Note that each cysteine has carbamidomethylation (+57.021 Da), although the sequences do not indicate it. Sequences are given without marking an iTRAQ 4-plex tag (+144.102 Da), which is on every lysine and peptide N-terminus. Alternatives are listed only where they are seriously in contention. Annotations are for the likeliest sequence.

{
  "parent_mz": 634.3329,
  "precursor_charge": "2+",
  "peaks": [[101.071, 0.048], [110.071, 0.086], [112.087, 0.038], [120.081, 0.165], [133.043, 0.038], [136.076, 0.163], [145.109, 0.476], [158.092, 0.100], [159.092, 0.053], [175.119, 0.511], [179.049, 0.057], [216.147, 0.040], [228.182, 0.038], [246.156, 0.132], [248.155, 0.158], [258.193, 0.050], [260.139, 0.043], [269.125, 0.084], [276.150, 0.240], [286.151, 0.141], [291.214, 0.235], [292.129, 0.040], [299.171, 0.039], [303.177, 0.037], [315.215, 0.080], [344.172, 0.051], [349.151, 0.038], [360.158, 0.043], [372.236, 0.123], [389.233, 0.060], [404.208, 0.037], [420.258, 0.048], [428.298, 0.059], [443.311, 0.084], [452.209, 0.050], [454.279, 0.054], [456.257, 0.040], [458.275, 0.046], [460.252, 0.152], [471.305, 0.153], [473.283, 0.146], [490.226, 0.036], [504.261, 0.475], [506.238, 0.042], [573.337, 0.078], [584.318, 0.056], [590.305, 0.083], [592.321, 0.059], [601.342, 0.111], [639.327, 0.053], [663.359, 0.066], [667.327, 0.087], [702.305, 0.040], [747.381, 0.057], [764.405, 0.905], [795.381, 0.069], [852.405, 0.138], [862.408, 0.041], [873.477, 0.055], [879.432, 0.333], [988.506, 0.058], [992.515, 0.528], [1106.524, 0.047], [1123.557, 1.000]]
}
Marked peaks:
ion	m/z
y1 +R	175.119
y2 +Q	303.177
y4 +GL	473.283
y5 +Q	601.342
y6 +Y	764.405
y7 +D	879.432
y8 +L	992.515
b1 +M	276.150
b2 +L	389.233
b3 +D	504.261
b4 +Y	667.327
b5 +Q	795.381
b6 +G	852.405
y1-NH3	158.092
y2-NH3	286.151
y4-NH3	456.257
y5-NH3	584.318
y6-NH3	747.381
y7-NH3	862.408
a1	248.155
a4	639.327
int(YQ)	292.129
int(QGL)	299.171
int(YQG)	349.151
imm. Q	101.071
imm. R-NH3	112.087
imm. Y	136.076
intact tag	145.109
Peptide: MLDYQGLQR
Reliability: 99%
Mods: only the fixed ones
Calculated monoisotopic mass: 1266.6512 Da
Precursor error: +0.0 ppm
Share of listed intensity explained: 59%
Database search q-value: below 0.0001
Observed mass: 1266.651 Da
Stretches of unproven order: none

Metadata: The biological material was derived from Mus musculus. Conditions of this sample: material: sperm; itraq mix: Cmtm4 knockout and wild type. Proteins were subjected to digestion with trypsin. The measurements were made on Q Exactive.